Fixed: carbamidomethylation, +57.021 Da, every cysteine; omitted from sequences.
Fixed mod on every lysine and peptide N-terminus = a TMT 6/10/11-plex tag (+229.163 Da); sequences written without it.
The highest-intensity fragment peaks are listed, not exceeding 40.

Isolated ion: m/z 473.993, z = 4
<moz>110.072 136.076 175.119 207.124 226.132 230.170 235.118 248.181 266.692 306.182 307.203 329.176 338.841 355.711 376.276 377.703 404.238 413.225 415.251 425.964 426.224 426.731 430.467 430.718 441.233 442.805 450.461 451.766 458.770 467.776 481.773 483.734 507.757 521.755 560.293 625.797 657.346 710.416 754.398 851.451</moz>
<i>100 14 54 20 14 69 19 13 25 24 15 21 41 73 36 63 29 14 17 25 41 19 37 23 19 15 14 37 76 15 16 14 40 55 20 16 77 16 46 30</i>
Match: RSPAS(+79.97)PHPPPFTHR, 0.65; or RS(+79.97)PASPHPPPFTHR, 0.30
Too few site-determining ions to place the modification firmly.
Protein: Cytoplasmic polyadenylation element-binding protein 4 (Cpeb4, Q7TN98)
Precursor neutral mass: 1891.943 Da
Explained peaks (top candidate): 175.119 (y1), 413.225 (y3), 560.293 (y4), 657.346 (y5), 329.176 (y5^2), 754.398 (y6), 377.703 (y6^2), 851.451 (y7), 521.755 (b7^2), 710.416 (b5-H3PO4), 355.711 (b5-H3PO4^2), 404.238 (b6-H3PO4^2), 207.124 (internal PH-CO), 235.118 (internal PH), 110.072 (H immonium), 230.170 (tag ion)

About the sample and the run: Species of origin: Mus musculus. The study maps protein phosphorylation in mouse liver at day 5 after partial hepatectomy, the termination phase of liver regeneration. It compares this with control liver. Samples were TMT-labelled and pooled, fractionated by high-pH reverse-phase chromatography, and phosphopeptides were enriched before LC-MS/MS. The sample: material: liver; extract: phosphopeptides (IMAC enrichment). The sample was digested using trypsin. Instrument used: Q Exactive Plus. Fragmentation used: HCD.